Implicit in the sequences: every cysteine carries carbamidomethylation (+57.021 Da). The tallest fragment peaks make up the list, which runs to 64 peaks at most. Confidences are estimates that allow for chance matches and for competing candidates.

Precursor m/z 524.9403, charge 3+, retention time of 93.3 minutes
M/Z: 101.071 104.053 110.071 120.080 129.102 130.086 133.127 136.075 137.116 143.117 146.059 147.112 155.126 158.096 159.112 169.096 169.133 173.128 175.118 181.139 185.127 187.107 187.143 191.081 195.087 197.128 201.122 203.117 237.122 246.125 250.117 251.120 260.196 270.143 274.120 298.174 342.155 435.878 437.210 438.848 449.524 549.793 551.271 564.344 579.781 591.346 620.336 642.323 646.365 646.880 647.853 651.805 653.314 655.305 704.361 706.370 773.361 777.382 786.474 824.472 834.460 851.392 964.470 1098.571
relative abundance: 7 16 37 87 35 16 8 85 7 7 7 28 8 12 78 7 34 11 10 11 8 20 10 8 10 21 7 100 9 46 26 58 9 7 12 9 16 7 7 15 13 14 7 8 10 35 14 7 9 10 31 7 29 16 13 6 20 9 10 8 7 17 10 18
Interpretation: FMPVTYKDPAYLK (0.99)
PTMs: none | Monoisotopic mass: 1571.8058 Da | Precursor error: -4.3 ppm | Intensity explained: 38% | Precursor neutral mass: 1571.799 Da
Assigned peaks:
immonium M: 104.053
immonium F: 120.080
y1-H2O+: 129.102
y1-NH3+: 130.086
immonium Y: 136.075
y1+: 147.112
a2+: 251.120
y2+: 260.196
internal-PVT: 298.174
y9++: 549.793
y5+: 591.346
y11++: 647.853
y12-H2O++: 704.361
y6+: 706.370
y7+: 834.460
y9+: 1098.571

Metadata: Species: Homo sapiens. Sample conditions: material: cultured cells; method: SILAC triplex (light, medium, heavy), Q Exactive HCD DDA; mixed cell types: embryonic stem cells, embryonic stem cell-derived MSC, bone marrow-derived MSC; extract: chromatin-bound protein fraction; fraction: 11. For these spectra the fragmentation method was HCD.